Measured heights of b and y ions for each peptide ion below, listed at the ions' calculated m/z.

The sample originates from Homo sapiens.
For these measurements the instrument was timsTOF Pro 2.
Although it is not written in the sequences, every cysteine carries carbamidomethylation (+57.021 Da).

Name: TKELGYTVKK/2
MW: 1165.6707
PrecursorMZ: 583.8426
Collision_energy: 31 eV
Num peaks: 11
359.1925 30 b3
374.2762 48 y3
472.2766 28 b4
475.3239 35 y4
529.2980 40 b5
638.3872 25 y5
692.3614 6 b6
695.4086 33 y6
808.4927 69 y7
892.4775 6 b8
937.5353 100 y8

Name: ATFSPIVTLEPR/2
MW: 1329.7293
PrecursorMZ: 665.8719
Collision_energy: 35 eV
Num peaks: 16
272.1717 40 y2
320.1605 13 b3
401.2143 10 y3
407.1925 40 b4
504.2453 10 b5
514.2984 16 y4
615.3461 45 y5
617.3293 4 b6
714.4145 36 y6
716.3978 13 b7
817.4454 13 b8
827.4985 31 y7
924.5513 100 y8
1011.5833 35 y9
1059.5721 2 b10
1158.6517 19 y10

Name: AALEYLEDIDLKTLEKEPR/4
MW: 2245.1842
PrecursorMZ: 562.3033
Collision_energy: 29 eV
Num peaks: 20
272.1717 29 y2
385.2082 30 b4
386.2216 52 y6++
401.2143 22 y3
500.7929 60 y8++
529.3093 38 y4
557.3350 53 y9++
614.8484 74 y10++
658.3519 78 y5
661.3555 34 b6
671.3904 20 y11++
728.9039 40 y12++
771.4359 36 y6
793.4252 100 y13++
794.9271 31 b14++
849.9673 65 y14++
872.4836 53 y7
931.4989 43 y15++
1000.5786 18 y8
1113.6626 18 y9